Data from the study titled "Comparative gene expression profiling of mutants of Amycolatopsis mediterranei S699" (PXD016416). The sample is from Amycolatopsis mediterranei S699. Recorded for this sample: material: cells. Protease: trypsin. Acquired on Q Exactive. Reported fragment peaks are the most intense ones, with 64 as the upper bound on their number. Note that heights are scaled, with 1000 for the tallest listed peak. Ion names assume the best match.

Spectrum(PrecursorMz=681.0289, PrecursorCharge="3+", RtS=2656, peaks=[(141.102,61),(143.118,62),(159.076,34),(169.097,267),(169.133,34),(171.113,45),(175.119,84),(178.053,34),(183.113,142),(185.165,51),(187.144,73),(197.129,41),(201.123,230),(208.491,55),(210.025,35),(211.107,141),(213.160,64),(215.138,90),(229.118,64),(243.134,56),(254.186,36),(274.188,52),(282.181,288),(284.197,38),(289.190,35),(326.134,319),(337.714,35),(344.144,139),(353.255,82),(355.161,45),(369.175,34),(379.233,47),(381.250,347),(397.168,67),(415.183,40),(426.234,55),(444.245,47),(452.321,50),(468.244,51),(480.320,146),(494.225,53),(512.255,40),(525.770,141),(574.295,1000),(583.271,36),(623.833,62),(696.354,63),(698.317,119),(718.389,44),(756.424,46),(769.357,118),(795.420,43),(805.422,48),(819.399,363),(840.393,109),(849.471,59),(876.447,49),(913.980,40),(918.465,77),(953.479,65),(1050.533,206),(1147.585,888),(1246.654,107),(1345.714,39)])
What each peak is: 175.12 = y1 | 512.26 = y4 | 698.32 = y6 | 769.36 = y7 | 840.39 = y8 | 953.48 = y9 | 1050.53 = y10 | 525.77 = y10^2+ | 1147.59 = y11 | 574.30 = y11^2+ | 1246.65 = y12 | 623.83 = y12^2+ | 1345.71 = y13 | 849.47 = y17^2+ | 229.12 = b2 | 344.14 = b3 | 415.18 = b4 | 583.27 = b6 | 696.35 = b7 | 795.42 = b8 | 468.24 = y9-18^2+ | 756.42 = y15-18^2+ | 211.11 = b2-18 | 326.13 = b3-18 | 397.17 = b4-18 | 494.23 = b5-18 | 201.12 = a2 | 141.10 = int(AP-28) | 169.10 = int(AP) | 169.13 = int(VP-28) | 185.17 = int(IV-28) | 197.13 = int(VP) | 213.16 = int(IV) | 282.18 = int(PAI) | 284.20 = int(AIV) | 355.16 = int(DAPA) | 379.23 = int(PPLA) | 381.25 = int(PAIV) | 480.32 = int(PAIVV)
Match: EVDAPAIVVPPLAAGEAHER
Assignment confidence: 99%
Chemical formula: C90H145N25O29 | Mass error: +0.4 ppm | Explained intensity: 77% | From protein: UDP-N-acetylmuramoyl-tripeptide--D-alanyl-D-alanine ligase (murF, A0A9R0P271) | Protein positions: 73-92 | Observed mass: 2040.065 Da